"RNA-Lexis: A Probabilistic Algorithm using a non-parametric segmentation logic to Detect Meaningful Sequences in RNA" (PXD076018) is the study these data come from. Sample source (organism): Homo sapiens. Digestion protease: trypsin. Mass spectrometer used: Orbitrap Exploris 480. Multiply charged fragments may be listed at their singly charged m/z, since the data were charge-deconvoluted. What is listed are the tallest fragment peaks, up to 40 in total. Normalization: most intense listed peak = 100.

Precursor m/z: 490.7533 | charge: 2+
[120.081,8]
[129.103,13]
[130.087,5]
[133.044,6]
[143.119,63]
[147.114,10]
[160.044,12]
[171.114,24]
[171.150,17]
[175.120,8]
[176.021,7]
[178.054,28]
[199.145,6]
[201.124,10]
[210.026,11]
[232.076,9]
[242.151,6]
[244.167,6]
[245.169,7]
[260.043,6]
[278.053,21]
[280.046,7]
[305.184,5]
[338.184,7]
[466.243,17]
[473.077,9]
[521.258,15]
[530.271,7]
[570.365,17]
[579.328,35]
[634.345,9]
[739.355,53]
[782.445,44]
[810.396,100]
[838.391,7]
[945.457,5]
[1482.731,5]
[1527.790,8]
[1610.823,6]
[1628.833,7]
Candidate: GIAC[+57.0215]LQYR
Confidence: 0.99
Modified residues: carbamidomethylation on C4
Monoisotopic mass: 979.4909 Da
Precursor mass error: +1.1 ppm
Backbone bonds with an ion: 6 of 7
Observed mass: 979.492 Da
Fragment assignments:
133.044: imm(C(cam))
143.119: a2
171.114: b2
175.120: y1
232.076: int. AC[+57.0215]
242.151: b3
338.184: y2
466.243: y3
579.328: y4
739.355: y5
810.396: y6